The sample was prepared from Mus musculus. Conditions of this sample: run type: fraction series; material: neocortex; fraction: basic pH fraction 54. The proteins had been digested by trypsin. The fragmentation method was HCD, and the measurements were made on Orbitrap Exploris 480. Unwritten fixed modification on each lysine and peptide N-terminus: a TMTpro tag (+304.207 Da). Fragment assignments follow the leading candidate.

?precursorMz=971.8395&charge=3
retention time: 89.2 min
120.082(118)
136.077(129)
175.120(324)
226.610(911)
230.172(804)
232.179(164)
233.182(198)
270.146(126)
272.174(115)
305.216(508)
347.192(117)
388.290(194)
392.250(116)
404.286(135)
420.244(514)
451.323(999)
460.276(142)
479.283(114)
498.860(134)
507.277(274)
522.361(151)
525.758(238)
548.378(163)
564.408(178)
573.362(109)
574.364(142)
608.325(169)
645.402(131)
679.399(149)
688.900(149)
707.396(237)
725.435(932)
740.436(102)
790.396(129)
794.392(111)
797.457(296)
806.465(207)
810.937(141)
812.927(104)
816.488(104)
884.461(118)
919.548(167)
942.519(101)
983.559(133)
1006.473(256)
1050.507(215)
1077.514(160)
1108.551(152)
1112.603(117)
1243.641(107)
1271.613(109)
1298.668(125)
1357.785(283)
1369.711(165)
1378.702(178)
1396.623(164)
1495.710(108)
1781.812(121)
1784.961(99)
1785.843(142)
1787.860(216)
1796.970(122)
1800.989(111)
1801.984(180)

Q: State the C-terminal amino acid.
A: K (lysine).

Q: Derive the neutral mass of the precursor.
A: Neutral mass = 3 × (m/z − 1.00728) = 2912.497 Da.

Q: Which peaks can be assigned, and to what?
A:
  451.32 y1
  305.22 intact tag
  707.40 b4
  806.47 b5
  608.33 b3
  919.55 b6
  688.90 y8^2
  679.40 a4
  810.94 y10^2
  136.08 Imm-Y
  392.25 b1
  479.28 b2
  816.49 y4

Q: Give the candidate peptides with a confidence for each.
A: SSEVVLSGDDEDYQRIYTTK (probable, 90%)

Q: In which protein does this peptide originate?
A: AHNAK nucleoprotein (Ahnak, E9Q616), residues 110 to 129.

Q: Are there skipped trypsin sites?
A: 1, namely after R15.

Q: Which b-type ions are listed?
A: b1, b2, b3, b4, b5 and b6.